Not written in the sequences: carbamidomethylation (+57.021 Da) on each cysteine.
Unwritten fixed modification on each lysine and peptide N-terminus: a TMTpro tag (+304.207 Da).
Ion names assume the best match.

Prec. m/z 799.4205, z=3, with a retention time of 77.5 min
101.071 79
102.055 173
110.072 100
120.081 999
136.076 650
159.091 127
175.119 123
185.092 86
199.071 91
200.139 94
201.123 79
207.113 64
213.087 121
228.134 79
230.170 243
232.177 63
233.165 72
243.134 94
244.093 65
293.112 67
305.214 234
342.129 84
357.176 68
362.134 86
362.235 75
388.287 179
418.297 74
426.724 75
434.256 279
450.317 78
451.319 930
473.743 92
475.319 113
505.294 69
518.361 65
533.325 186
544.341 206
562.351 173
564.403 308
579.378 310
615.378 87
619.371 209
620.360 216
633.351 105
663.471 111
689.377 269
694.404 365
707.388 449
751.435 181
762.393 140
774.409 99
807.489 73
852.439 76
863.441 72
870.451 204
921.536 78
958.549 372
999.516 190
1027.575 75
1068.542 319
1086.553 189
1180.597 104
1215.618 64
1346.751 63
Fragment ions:
* 451.319 = y1+
* 579.378 = y2+
* 694.404 = y3+
* 807.489 = y4+
* 921.536 = y5+
* 434.256 = b1+
* 533.325 = b2+
* 620.360 = b3+
* 707.388 = b4+
* 870.451 = b5+
* 562.351 = y2-NH3+
* 689.377 = b4-H2O+
* 852.439 = b5-H2O+
* 200.139 = int NL-CO
* 228.134 = int NL
* 243.134 = int LE
* 244.093 = int EN
* 293.112 = int YE
* 357.176 = int LEN
* 101.071 = Imm-Q
* 102.055 = Imm-E
* 120.081 = Imm-F
* 136.076 = Imm-Y
* 305.214 = cleaved tag
First choice: EVSSYESFLENLDQK
Assignment confidence: almost certain
Modifications: only the fixed ones; Calculated monoisotopic mass: 2395.2404 Da; Precursor error: -0.3 ppm; Backbone bonds with an ion: 10 of 14; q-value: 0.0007; Measured neutral mass: 2395.240 Da; Order not fixed by the main ion series: E6-E10

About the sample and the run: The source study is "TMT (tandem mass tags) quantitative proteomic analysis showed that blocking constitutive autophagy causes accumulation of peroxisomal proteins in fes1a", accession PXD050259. This one is from Arabidopsis thaliana. Recorded for this sample: material: seedlings; medium: MS solid medium. Protease: trypsin. Which instrument and fragmentation? Q Exactive HF and HCD.